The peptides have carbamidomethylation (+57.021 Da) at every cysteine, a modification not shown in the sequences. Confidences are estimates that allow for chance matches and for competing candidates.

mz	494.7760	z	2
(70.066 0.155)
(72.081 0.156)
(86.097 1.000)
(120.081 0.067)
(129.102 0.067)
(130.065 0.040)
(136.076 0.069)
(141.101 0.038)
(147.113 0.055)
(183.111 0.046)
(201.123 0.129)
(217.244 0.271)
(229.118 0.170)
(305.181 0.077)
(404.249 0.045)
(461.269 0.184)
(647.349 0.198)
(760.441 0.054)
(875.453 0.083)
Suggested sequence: IDIWGVGTK - 0.99
Modifications: none
Precursor mass error: -1.5 ppm
Share of listed intensity explained: 76%
Cleavages seen: 7 of 8
Protein match: Nicotinate phosphoribosyltransferase (IGS65_005590, A0AAX1K0Z5)
Species: Streptococcus mutans
Marked peaks:
mz,ion
72.081,V immonium
86.097,L/I immonium
129.102,y1-H2O
147.113,y1
201.123,a2
229.118,b2
305.181,y3
404.249,y4
461.269,y5
647.349,y6
760.441,y7
875.453,y8

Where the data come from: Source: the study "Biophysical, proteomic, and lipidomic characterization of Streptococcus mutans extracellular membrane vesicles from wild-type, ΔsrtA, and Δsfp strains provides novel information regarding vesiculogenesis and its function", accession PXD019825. Sample source (organism): Streptococcus mutans serotype C. Recorded for this sample: material: cytoplasmic membrane; medium: Terleckyj defined medium; genotype: sfp deletion. The digest was prepared with trypsin. The mass spectrometer used for acquisition was Q Exactive HF.